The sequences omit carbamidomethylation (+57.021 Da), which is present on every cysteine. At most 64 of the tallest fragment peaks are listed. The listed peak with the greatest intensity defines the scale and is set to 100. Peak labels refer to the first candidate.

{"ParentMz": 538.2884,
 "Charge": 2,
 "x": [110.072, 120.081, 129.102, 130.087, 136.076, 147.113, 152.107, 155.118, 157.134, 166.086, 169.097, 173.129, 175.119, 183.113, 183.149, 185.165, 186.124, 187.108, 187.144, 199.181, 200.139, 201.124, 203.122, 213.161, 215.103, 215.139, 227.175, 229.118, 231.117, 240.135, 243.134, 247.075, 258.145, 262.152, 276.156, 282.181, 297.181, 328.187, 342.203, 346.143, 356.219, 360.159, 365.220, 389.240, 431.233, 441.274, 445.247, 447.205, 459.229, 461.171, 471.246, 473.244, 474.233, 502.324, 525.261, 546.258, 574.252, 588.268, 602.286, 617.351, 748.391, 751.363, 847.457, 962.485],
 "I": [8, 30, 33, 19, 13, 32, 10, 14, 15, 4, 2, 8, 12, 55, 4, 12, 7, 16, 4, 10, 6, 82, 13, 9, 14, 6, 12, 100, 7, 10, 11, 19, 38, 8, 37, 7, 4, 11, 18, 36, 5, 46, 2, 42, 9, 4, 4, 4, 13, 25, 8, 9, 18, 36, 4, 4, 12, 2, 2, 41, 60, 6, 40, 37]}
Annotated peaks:
147.113 → y1
276.156 → y2
389.240 → y3
502.324 → y4
617.351 → y5
748.391 → y6
847.457 → y7
962.485 → y8
229.118 → b2
328.187 → b3
459.229 → b4
574.252 → b5
129.102 → y1-H2O
130.087 → y1-NH3
258.145 → y2-H2O
201.124 → a2
431.233 → a4
546.258 → a5
187.108 → DV-CO internal
199.181 → LL-CO internal
203.122 → VM-CO internal
215.103 → DV internal
215.139 → LE-CO internal
227.175 → LL internal
231.117 → VM internal
243.134 → LE internal
247.075 → MD internal
342.203 → DLL internal
346.143 → DVM internal
356.219 → LLE internal
360.159 → MDL internal
461.171 → DVMD internal
471.246 → DLLE internal
473.244 → MDLL internal
Proposed sequence: LDVMDLLEK
Confidence in the match: 99%
Close rivals: none close
Mods: none
Elemental formula: C47H82N10O16S
Theoretical neutral mass: 1074.5631 Da
Precursor mass error: -0.8 ppm
Intensity explained: 76%
Bonds covered: 8 of 8
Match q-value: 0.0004
Neutral mass: 1074.562 Da

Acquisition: Species listed for the study: Spodoptera frugiperda and Trichoplusia ni. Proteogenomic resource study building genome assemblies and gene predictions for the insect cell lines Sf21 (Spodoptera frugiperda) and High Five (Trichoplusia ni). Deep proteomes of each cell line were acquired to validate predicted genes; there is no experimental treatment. Sample details: strain: Sf21; material: cells; extract: tryptic peptides, high pH reversed-phase prefractionated; method: MaxQuant Andromeda peak list, HCD FTMS. For digestion, trypsin was used. Processing: isotope clusters collapsed and converted to charge 1; other peaks left as measured.